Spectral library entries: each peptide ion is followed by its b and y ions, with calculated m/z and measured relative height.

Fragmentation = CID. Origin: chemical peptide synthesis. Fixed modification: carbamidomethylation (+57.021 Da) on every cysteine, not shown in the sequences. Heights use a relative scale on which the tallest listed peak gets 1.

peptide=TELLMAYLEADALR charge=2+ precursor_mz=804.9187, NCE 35
mz:231.098 int:0.030 b2; mz:288.203 int:0.080 y2; mz:344.182 int:0.150 b3; mz:359.240 int:0.180 y3; mz:457.266 int:0.170 b4; mz:474.267 int:0.470 y4; mz:475.751 int:0.030 y8^2+; mz:511.269 int:0.030 y9^2+; mz:545.304 int:0.490 y5; mz:576.790 int:0.080 y10^2+;
mz:588.306 int:0.140 b5; mz:633.332 int:0.040 y11^2+; mz:659.343 int:0.310 b6; mz:674.347 int:0.820 y6; mz:689.874 int:0.110 y12^2+; mz:754.395 int:0.060 y13^2+; mz:787.431 int:1.000 y7; mz:822.407 int:0.220 b7; mz:935.491 int:0.380 b8; mz:950.494 int:0.820 y8;
mz:1021.531 int:0.700 y9; mz:1064.533 int:0.330 b9; mz:1135.570 int:0.400 b10; mz:1152.572 int:0.500 y10; mz:1250.597 int:0.140 b11; mz:1265.656 int:0.170 y11; mz:1321.634 int:0.120 b12; mz:1378.740 int:0.070 y12; mz:1434.719 int:0.180 b13

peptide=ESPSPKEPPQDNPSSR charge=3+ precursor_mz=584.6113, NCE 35
mz:223.622 int:0.045 y4^2+; mz:338.156 int:0.045 y6^2+; mz:349.183 int:0.023 y3; mz:446.236 int:0.432 y4; mz:450.712 int:0.091 y8^2+; mz:475.235 int:0.068 b9^2+; mz:499.239 int:0.432 y9^2+; mz:539.264 int:0.023 b10^2+; mz:560.279 int:0.159 y5; mz:563.760 int:0.068 y10^2+;
mz:627.807 int:0.045 y11^2+; mz:653.799 int:0.045 b12^2+; mz:675.306 int:0.273 y6; mz:676.334 int:1.000 y12^2+; mz:719.850 int:0.114 y13^2+; mz:755.357 int:0.023 b7; mz:768.376 int:0.455 y14^2+; mz:803.364 int:0.045 y7; mz:900.417 int:0.023 y8

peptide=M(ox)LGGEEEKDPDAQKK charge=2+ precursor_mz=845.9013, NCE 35
mz:261.127 int:0.011 b2; mz:275.208 int:0.011 y2; mz:474.303 int:0.184 y4; mz:633.255 int:0.034 b6; mz:686.383 int:1.000 y6; mz:687.331 int:0.345 y12^2+; mz:708.801 int:0.034 b13^2+; mz:715.842 int:0.057 y13^2+; mz:762.297 int:0.046 b7; mz:772.849 int:0.069 b14^2+;
mz:801.410 int:0.126 y7; mz:890.392 int:0.034 b8; mz:929.505 int:0.092 y8; mz:1005.419 int:0.770 b9; mz:1058.548 int:0.046 y9; mz:1187.590 int:0.034 y10; mz:1217.499 int:0.195 b11; mz:1288.536 int:0.023 b12; mz:1416.595 int:0.057 b13; mz:1430.676 int:0.023 y13

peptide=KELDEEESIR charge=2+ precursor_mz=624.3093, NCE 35
mz:258.145 int:0.070 b2; mz:288.203 int:0.020 y2; mz:371.229 int:0.080 b3; mz:372.674 int:0.030 b6^2+; mz:375.235 int:0.150 y3; mz:439.199 int:0.020 y7^2+; mz:480.711 int:0.080 b8^2+; mz:486.256 int:0.290 b4; mz:495.741 int:0.030 y8^2+; mz:504.278 int:0.230 y4;
mz:537.253 int:0.060 b9^2+; mz:560.262 int:0.080 y9^2+; mz:615.298 int:1.000 b5; mz:633.320 int:0.150 y5; mz:744.341 int:0.130 b6; mz:762.363 int:0.660 y6; mz:873.384 int:0.090 b7; mz:877.390 int:0.360 y7; mz:960.416 int:0.020 b8; mz:990.474 int:0.580 y8;
mz:1073.500 int:0.060 b9; mz:1119.516 int:0.570 y9

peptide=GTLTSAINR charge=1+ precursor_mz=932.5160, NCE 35
mz:272.160 int:0.375 b3; mz:289.162 int:0.150 y2; mz:373.208 int:0.575 b4; mz:402.246 int:0.500 y3; mz:460.240 int:0.350 b5; mz:473.283 int:0.650 y4; mz:531.277 int:0.750 b6; mz:560.315 int:0.625 y5; mz:644.361 int:1.000 b7; mz:661.363 int:0.550 y6;
mz:758.404 int:0.200 b8; mz:774.447 int:0.550 y7; mz:875.495 int:0.100 y8

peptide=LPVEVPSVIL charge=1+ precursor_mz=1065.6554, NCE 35
mz:439.255 int:0.130 b4; mz:528.339 int:0.600 y5; mz:538.324 int:0.610 b5; mz:627.408 int:0.080 y6; mz:635.376 int:0.030 b6; mz:722.408 int:0.140 b7; mz:756.450 int:0.030 y7; mz:821.477 int:1.000 b8; mz:934.561 int:0.850 b9; mz:952.571 int:0.030 y9

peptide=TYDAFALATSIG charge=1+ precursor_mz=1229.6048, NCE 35
mz:782.372 int:0.143 b7; mz:853.409 int:0.428 b8; mz:954.457 int:0.857 b9; mz:1041.489 int:0.428 b10; mz:1154.573 int:1.000 b11

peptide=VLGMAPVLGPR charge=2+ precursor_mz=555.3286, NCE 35
mz:213.160 int:0.180 b2; mz:270.181 int:0.100 b3; mz:272.172 int:0.030 y2; mz:329.193 int:0.120 y3; mz:355.221 int:0.020 y7^2+; mz:401.222 int:0.140 b4; mz:420.742 int:0.010 y8^2+; mz:442.277 int:0.060 y4; mz:449.252 int:0.080 y9^2+; mz:472.259 int:0.440 b5;
mz:505.794 int:0.110 y10^2+; mz:541.346 int:0.020 y5; mz:569.312 int:0.020 b6; mz:638.398 int:0.800 y6; mz:668.380 int:0.030 b7; mz:709.436 int:0.500 y7; mz:781.464 int:0.120 b8; mz:838.486 int:0.030 b9; mz:840.476 int:0.070 y8; mz:897.497 int:1.000 y9

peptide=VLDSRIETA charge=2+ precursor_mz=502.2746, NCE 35
mz:191.103 int:0.256 y2; mz:213.160 int:0.326 b2; mz:320.145 int:0.047 y3; mz:328.187 int:0.081 b3; mz:342.706 int:0.012 b6^2+; mz:407.227 int:0.047 b7^2+; mz:415.219 int:0.047 b4; mz:433.229 int:0.047 y4; mz:452.740 int:0.035 y8^2+; mz:457.751 int:0.593 b8^2+;
mz:571.320 int:0.093 b5; mz:589.330 int:0.035 y5; mz:676.362 int:0.116 y6; mz:684.404 int:0.163 b6; mz:791.389 int:1.000 y7; mz:813.446 int:0.546 b7; mz:904.473 int:0.058 y8; mz:914.494 int:0.035 b8